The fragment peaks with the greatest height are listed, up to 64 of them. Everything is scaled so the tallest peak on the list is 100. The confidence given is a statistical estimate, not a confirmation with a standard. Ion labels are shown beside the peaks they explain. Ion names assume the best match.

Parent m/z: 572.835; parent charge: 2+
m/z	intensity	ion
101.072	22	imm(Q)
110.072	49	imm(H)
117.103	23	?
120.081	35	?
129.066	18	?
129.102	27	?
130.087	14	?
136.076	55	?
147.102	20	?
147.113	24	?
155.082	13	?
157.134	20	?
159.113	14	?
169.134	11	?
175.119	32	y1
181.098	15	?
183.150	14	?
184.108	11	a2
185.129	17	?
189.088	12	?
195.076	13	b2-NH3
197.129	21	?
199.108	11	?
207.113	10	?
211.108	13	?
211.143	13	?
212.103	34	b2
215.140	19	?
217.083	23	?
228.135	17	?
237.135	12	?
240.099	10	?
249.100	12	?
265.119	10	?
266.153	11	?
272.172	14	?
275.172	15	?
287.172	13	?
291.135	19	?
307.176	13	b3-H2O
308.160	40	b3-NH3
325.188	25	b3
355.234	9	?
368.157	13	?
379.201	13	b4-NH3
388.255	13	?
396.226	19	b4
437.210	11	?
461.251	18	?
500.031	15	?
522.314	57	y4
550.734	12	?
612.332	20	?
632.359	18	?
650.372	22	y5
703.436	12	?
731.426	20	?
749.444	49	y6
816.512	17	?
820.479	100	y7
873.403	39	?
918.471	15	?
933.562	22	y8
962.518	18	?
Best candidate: NPLAVQPHLR
Conf.: firm
Lower-ranked matches: nothing close
Mods: none
Formula: C51H85N17O13
Calculated mass: 1143.6513 Da
Bond coverage: 6 of 9
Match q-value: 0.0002
Order taken from the database: N1-P2, P7-L9

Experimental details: Taxonomy: Chlamydomonas reinhardtii. Experimental condition: strain: 21gr (CC-1690, mt+); genotype: wild type; material: cilia. The enzyme used for digestion was trypsin. The mass spectrometer used was Q Exactive HF, with HCD as the fragmentation method.